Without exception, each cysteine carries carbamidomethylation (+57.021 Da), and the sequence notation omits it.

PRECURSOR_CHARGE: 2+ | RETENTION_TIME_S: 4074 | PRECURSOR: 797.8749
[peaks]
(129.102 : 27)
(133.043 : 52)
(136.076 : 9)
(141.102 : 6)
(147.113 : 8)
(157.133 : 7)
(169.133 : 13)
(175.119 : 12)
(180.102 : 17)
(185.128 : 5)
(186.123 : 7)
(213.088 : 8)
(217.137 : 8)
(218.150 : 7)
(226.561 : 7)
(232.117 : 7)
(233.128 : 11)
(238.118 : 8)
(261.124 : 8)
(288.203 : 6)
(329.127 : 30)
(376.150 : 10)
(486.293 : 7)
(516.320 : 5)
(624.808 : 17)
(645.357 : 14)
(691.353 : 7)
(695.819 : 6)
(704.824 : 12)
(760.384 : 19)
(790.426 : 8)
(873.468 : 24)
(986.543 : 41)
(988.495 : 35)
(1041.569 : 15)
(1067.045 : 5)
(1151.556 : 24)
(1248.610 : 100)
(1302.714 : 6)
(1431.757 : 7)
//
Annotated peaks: {"y1": 175.119, "y2": 288.203, "y5": 645.357, "y6": 760.384, "y7": 873.468, "y8": 988.495, "y9": 1151.556, "y10": 1248.610, "y10 2+": 624.808, "y11 2+": 704.824, "y11-H2O 2+": 695.819, "b3-H2O": 329.127, "internal-PY-CO": 233.128, "internal-PY": 261.124, "internal-PYD": 376.150, "imm C(cam)": 133.043, "imm Y": 136.076}
Candidate: VSCPYDLDEEVLR (prob. 99%)
Modifications: only the fixed ones; Formula: C68H107N17O25S; Monoisotopic mass: 1593.7345 Da; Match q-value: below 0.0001; Neutral mass: 1593.735 Da

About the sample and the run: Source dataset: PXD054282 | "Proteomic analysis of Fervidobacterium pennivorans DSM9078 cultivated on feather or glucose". The sample is from Fervidobacterium pennivorans DSM 9078. Sample conditions: strain: DSM 9078; genome: CP003260. The digesting enzyme was trypsin. Mass spectrometer: Orbitrap Exploris 480.